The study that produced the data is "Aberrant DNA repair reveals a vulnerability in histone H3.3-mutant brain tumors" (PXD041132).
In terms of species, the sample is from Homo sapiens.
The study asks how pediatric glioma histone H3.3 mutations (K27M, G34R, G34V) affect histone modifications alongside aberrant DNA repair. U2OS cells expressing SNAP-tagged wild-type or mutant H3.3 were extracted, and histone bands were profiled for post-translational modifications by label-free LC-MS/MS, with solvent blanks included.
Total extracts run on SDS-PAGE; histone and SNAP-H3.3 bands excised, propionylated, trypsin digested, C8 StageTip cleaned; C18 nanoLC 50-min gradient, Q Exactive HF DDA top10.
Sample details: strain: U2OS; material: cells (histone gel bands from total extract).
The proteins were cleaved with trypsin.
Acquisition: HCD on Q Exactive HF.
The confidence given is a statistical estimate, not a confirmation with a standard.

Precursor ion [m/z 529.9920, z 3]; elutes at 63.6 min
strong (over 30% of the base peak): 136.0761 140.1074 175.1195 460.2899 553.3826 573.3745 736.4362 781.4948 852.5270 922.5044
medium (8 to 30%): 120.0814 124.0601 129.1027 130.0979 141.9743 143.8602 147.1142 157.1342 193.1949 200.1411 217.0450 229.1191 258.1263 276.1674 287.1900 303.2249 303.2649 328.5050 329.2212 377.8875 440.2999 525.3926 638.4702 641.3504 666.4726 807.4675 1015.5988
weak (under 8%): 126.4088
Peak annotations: 175.1195 y_1, 276.1674 y_2, 460.2899 y_3, 573.3745 y_4, 287.1900 y_4++, 736.4362 y_5, 807.4675 y_6, 922.5044 y_7, 440.2999 b_4, 553.3826 b_5, 666.4726 b_6, 781.4948 b_7, 852.5270 b_8, 1015.5988 b_9, 525.3926 a_5, 638.4702 a_6, 229.1191 LD internal, 136.0761 imm Y
Peptide candidates: {"RILGLLDAYLK(prop)TR": "90%"}
Error: +2.1 ppm
Backbone bonds with an ion: 9 of 12
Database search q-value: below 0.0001
Species: Homo sapiens
Observed mass: 1586.954 Da
Order taken from the database: R1-G4